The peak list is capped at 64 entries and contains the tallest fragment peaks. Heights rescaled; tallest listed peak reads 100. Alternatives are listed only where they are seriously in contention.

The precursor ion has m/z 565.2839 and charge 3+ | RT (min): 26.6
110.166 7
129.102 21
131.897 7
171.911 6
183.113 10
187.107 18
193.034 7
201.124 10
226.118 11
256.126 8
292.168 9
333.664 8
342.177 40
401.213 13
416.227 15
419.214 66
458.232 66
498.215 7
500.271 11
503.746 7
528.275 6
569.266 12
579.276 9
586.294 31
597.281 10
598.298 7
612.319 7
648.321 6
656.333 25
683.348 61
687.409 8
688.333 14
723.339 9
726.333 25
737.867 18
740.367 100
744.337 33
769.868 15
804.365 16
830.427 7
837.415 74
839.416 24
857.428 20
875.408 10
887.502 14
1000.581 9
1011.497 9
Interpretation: EVEKEELPGPQGPER 99%
Calculated monoisotopic mass: 1692.8319 Da
Error: -1.2 ppm
Cleavages seen: 7 of 14
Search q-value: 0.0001
Measured neutral mass: 1692.830 Da
Fragment matches:
| m/z | ion |
|---|---|
| 201.124 | a2 |
| 226.118 | internal PQ |
| 333.664 | y6-NH3 2+ |
| 342.177 | y6 2+ |
| 401.213 | y3 |
| 419.214 | y8 2+ |
| 458.232 | y4 |
| 500.271 | internal KEEL |
| 569.266 | y5-NH3 |
| 586.294 | y5 |
| 597.281 | b5-H2O |
| 683.348 | y6 |
| 723.339 | y7-NH3 |
| 726.333 | b6-H2O |
| 740.367 | y7 |
| 744.337 | b6 |
| 837.415 | y8 |
| 839.416 | b7-H2O |
| 857.428 | b7 |
| 1011.497 | b9 |

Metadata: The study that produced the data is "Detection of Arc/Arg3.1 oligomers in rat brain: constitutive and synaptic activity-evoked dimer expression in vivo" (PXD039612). In terms of species, the sample is from Rattus norvegicus. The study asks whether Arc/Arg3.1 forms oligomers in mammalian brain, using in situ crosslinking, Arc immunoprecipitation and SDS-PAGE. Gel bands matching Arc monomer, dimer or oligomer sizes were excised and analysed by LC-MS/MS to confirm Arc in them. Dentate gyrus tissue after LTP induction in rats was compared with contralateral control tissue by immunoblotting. Protease: trypsin. Acquisition: HCD on Orbitrap Exploris 480.